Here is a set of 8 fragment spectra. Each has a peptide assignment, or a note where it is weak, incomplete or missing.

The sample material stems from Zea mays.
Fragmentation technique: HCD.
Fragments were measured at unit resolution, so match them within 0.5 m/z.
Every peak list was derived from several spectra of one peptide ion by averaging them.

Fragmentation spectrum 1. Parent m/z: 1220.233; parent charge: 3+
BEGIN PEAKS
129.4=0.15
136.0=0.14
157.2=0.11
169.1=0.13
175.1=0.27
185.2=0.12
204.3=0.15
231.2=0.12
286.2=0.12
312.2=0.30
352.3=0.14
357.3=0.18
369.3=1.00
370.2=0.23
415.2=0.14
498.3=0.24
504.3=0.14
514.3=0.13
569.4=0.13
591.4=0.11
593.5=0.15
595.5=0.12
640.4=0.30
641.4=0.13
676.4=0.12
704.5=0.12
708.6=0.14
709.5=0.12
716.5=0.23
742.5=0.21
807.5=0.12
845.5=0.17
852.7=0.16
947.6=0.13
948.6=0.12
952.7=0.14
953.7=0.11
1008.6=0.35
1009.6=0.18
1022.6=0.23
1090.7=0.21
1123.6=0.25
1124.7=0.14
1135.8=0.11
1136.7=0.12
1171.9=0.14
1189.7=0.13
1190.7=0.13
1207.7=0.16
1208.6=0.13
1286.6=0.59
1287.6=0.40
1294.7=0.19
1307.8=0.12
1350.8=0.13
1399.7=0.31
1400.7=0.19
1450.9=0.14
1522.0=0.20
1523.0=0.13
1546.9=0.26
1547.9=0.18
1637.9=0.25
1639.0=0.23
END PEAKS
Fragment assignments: 175.1: y1; 369.3: y3; 185.2: y3^2; 498.3: y4; 569.4: y5; 716.5: y6; 845.5: y7; 1008.6: y8; 1123.6: y9; 1286.6: y10; 1399.7: y11; 1546.9: y12; 640.4: b5; 157.2: y1-H2O; 352.3: y3-NH3; 357.3: b3-H2O; 1190.7: b11-H2O; 370.2: y3 iso1; 641.4: b5 iso1; 1009.6: y8 iso1; 1124.7: y9 iso1; 1287.6: y10 iso1; 1400.7: y11 iso1; 1547.9: y12 iso1
Proposed peptide: LFNHQPN(+0.98)GPTTPVDMALDYFIYDYEFAEPPR (prob. 75%); LFN(+0.98)HQPNGPTTPVDMALDYFIYDYEFAEPPR (prob. 10%); LFNHQ(+0.98)PNGPTTPVDMALDYFIYDYEFAEPPR (prob. 5%)
Same sequence; the site is what is uncertain.

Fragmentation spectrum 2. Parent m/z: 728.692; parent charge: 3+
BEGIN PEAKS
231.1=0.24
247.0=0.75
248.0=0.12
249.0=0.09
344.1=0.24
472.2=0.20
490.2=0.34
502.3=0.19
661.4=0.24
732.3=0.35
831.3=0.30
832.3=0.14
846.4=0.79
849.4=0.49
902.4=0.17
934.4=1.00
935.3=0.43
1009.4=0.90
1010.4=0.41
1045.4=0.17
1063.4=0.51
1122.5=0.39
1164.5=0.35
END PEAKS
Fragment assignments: 231.1: y4^2; 661.4: y6; 846.4: y8; 1009.4: y9; 1122.5: y10; 247.0: b2; 1010.4: y9 iso1
Proposed peptide: MDVEVTAASSALYGQAETGKR (prob. 90%)
Modified residues: none; Theoretical neutral mass: 2183.0528 Da; Share of listed intensity explained: 42%; Residues the ladder does not order: M1-D2, V3-A11, G14-Q15, A16-E17, T18-R21

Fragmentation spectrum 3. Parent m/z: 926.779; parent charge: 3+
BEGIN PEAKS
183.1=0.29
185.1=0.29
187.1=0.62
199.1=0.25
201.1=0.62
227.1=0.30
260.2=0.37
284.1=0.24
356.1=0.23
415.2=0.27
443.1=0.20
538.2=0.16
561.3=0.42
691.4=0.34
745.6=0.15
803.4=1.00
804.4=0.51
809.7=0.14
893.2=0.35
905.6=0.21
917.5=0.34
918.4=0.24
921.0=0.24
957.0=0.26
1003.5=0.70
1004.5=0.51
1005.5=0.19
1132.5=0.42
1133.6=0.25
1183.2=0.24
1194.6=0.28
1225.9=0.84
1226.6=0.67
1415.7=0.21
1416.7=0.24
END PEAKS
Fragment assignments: 260.2: y2; 561.3: y5; 803.4: y7; 1003.5: y9; 1132.5: y10; 1415.7: y13; 893.2: y17^2; 1225.9: y23^2; 415.2: b4; 201.1: a2; 921.0: prec-H2O^3; 804.4: y7 iso1; 1004.5: y9 iso1; 1133.6: y10 iso1
Proposed peptide: LDVSSSM(+15.99)EKPSGQ(+0.98)GPEESILESDVIK (prob. 90%)
Modified residues: oxidation on M7 and deamidation on Q13; Theoretical neutral mass: 2777.3165 Da; Share of listed intensity explained: 53%; Residues the ladder does not order: L1-V3, S5-K9, P10-Q13, G14-E16, S18-I19, L20-E21, S22-V24, I25-K26

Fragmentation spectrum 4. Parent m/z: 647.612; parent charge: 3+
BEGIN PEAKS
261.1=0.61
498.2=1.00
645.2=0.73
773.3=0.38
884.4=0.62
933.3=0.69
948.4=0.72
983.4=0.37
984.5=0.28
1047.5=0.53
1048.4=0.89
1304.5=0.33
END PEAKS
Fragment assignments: 498.2: y3; 645.2: y4; 773.3: y5; 933.3: y6; 1048.4: y7; 1304.5: y11; 261.1: b2
Proposed peptide: M(+15.99)LGTM(+15.99)AGGAADC(+57.02)QFWHR (prob. 90%)
Modified residues: oxidation on M1, oxidation on M5 and carbamidomethylation on C12; Theoretical neutral mass: 1939.8128 Da; Share of listed intensity explained: 65%; Residues the ladder does not order: M1-L2, G3-A6, G7-A10, W15-R17

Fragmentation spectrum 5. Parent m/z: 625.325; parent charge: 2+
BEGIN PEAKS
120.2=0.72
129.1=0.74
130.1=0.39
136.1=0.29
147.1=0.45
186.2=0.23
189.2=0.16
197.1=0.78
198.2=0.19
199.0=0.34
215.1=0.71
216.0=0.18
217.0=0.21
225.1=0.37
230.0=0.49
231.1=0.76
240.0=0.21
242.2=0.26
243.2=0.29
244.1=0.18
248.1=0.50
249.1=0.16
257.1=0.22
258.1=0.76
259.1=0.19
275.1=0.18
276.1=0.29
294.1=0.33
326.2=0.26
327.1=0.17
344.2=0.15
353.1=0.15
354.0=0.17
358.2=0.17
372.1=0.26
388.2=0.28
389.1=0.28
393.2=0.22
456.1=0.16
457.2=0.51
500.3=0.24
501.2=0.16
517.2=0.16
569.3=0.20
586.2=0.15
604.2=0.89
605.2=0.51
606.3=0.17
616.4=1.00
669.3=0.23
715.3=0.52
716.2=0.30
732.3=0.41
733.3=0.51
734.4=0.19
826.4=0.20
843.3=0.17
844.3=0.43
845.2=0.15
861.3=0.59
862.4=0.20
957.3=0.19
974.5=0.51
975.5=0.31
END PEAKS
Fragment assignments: 147.1: y1; 275.1: y2; 388.2: y3; 517.2: y4; 604.2: y5; 732.3: y6; 861.3: y7; 974.5: y8; 276.1: b2; 389.1: b3; 733.3: b6; 129.1: y1-H2O; 257.1: y2-H2O; 843.3: y7-H2O; 258.1: b2-H2O; 372.1: b3-NH3; 715.3: b6-H2O; 844.3: b7-H2O; 248.1: a2; 500.3: y4-NH3 or b4-H2O; 957.3: b8-H2O or y8-NH3; 616.4: prec-H2O^2; 120.2: imm F; 734.4: b6 iso1; 845.2: b7-H2O iso1
Proposed peptide: QFLEQSELQK (prob. 99%)
Modified residues: none; Theoretical neutral mass: 1248.6350 Da; Share of listed intensity explained: 49%; Residues the ladder does not order: Q1-F2

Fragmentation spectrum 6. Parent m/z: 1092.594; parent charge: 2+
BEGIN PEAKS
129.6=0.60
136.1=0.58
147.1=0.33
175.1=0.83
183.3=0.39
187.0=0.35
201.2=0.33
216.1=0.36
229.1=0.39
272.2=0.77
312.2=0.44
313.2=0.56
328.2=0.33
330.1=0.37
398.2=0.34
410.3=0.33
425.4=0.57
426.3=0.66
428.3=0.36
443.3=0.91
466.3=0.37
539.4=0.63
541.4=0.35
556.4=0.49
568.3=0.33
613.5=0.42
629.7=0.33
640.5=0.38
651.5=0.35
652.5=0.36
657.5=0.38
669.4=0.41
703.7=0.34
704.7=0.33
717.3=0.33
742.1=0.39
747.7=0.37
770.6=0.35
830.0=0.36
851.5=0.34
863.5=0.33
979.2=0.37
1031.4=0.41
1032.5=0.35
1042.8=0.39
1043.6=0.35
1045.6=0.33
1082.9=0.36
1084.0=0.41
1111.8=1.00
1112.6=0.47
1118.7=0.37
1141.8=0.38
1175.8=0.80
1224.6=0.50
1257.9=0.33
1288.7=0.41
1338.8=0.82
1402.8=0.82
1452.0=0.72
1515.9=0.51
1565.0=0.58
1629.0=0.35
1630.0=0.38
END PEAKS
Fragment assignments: 175.1: y1; 272.2: y2; 657.5: y6; 770.6: y7; 1031.4: y9; 1118.7: y10; 1175.8: y11; 1288.7: y12; 1402.8: y13; 1515.9: y14; 1629.0: y15; 216.1: b2; 330.1: b3; 443.3: b4; 669.4: b6; 312.2: b3-H2O; 313.2: b3-NH3; 426.3: b4-NH3; 651.5: b6-H2O; 539.4: b5-NH3 or y5-NH3; 556.4: y5 or b5; 1084.0: prec-H2O^2; 1630.0: y15 iso1
Proposed peptide: QSNLILLNLGSNM(+15.99)LTGNIPR (prob. 99%)
Modified residues: oxidation on M13; Theoretical neutral mass: 2183.1732 Da; Share of listed intensity explained: 41%; Residues the ladder does not order: Q1-S2, N12-M13, T15-I18

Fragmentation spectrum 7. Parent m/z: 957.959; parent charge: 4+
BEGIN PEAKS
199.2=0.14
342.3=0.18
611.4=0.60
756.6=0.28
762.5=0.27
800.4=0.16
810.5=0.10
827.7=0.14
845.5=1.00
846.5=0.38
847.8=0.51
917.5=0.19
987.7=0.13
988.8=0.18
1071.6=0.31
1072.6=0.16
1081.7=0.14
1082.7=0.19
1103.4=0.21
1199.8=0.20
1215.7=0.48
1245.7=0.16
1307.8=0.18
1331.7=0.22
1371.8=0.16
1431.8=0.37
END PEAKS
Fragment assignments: 611.4: y5; 845.5: y7; 1071.6: y9; 1215.7: y11; 1431.8: y13; 342.3: b3; 917.5: b9; 762.5: b21^3; 1199.8: b22^2; 1307.8: b24^2; 800.4: b8-H2O or b22^3; 846.5: y7 iso1; 1072.6: y9 iso1
Proposed peptide: M(+15.99)HGSSNSTVVQLHPEDAITYTLTDGSILYAHPDSR (prob. 90%)
Modified residues: oxidation on M1; Theoretical neutral mass: 3827.8061 Da; Share of listed intensity explained: 64%; Residues the ladder does not order: M1-G3, S4-V9, V10-T21, T23-D24, G25-S26, Y29-A30, H31-R35

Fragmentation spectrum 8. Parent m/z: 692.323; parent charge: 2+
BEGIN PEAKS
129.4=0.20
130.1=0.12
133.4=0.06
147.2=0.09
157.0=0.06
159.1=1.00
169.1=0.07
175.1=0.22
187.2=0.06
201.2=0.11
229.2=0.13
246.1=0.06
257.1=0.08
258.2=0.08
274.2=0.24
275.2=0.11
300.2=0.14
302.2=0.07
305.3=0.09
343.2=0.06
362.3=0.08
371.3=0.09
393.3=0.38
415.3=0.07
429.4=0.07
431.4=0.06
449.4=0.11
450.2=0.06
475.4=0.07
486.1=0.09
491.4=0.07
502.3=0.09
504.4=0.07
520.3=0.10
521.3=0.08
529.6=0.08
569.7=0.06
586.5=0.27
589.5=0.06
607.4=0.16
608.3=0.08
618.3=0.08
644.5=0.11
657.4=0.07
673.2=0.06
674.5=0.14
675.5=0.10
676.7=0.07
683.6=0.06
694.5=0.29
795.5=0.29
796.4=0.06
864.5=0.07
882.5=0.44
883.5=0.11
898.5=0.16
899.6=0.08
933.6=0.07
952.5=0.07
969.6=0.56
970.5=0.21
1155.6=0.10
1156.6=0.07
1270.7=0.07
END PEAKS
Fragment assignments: 147.2: y1; 275.2: y2; 362.3: y3; 449.4: y4; 520.3: y5; 607.4: y6; 694.5: y7; 795.5: y8; 882.5: y9; 969.6: y10; 1155.6: y11; 1270.7: y12; 229.2: b2; 415.3: b3; 502.3: b4; 130.1: y1-NH3; 431.4: y4-H2O; 952.5: y10-NH3; 201.2: a2; 683.6: prec-H2O^2; 159.1: imm W; 608.3: y6 iso1; 796.4: y8 iso1; 883.5: y9 iso1; 970.5: y10 iso1; 1156.6: y11 iso1
Proposed peptide: LDWSSTSSASSQK (prob. 99%)
Modified residues: none; Theoretical neutral mass: 1382.6314 Da; Share of listed intensity explained: 54%; Residues the ladder does not order: none